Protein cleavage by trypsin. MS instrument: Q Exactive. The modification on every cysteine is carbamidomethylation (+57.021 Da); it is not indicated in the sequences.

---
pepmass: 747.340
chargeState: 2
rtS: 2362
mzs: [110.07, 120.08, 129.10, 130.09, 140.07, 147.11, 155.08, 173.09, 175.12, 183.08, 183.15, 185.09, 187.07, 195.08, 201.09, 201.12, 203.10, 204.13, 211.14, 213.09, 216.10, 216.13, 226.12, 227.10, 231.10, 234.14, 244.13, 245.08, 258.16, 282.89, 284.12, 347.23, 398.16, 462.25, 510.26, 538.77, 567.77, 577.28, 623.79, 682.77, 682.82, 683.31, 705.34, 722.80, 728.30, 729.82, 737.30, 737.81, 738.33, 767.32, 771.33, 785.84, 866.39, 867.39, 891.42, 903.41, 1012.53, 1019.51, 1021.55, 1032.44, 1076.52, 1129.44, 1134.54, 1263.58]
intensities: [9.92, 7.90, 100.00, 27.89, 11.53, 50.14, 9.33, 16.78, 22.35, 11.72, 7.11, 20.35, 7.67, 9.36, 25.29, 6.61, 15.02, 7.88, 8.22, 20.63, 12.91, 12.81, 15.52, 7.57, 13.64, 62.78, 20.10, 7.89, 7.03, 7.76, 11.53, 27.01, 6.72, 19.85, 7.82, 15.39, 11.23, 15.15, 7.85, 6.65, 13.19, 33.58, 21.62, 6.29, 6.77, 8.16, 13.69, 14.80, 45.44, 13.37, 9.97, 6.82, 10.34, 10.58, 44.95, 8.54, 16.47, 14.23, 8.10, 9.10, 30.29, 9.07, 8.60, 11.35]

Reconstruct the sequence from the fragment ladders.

Neutral mass 1492.665 Da (precursor m/z 747.340, 2+).

Reading from the C-terminal end, the y series starts at water plus a proton (19.018):
y1 147.11: +128.09 = K
y2 234.14: +87.03 = S
y3 347.23: +113.09 = L/I
y4 462.25: +115.02 = D
y5 577.28: +115.03 = D
y6 705.34: +128.06 = Q
y7 891.42: +186.08 = W
y8 1019.51: +128.09 = K
y9 1134.54: +115.03 = D
y10 1263.58: +129.04 = E
Going from the last y ion to the whole peptide (MH+): 230.09 = a gap that fits E + T, or M + V (order open)

What the steps support is <230.09>EDKWQDDLSK; they leave the rest open. Each L may be isoleucine.

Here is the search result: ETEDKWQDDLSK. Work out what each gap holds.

- ET: calculated 230.090, observed 230.09
Peptide mass: 1492.668 Da (calculated).

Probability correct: 99%
Ion assignments: 129.10 = y1-H2O, 130.09 = y1-NH3, 147.11 = y1, 201.12 = internal-LS, 203.10 = a2, 213.09 = b2-H2O, 216.13 = y2-H2O, 231.10 = b2, 234.14 = y2, 244.13 = internal-DK, 245.08 = internal-ED, 347.23 = y3, 462.25 = y4, 510.26 = y8 2+, 567.77 = y9 2+, 577.28 = y5, 682.82 = y11 2+, 705.34 = y6, 738.33 = precursor-H2O 2+, 771.33 = b6-H2O, 891.42 = y7, 1019.51 = y8, 1129.44 = b9-H2O, 1134.54 = y9, 1263.58 = y10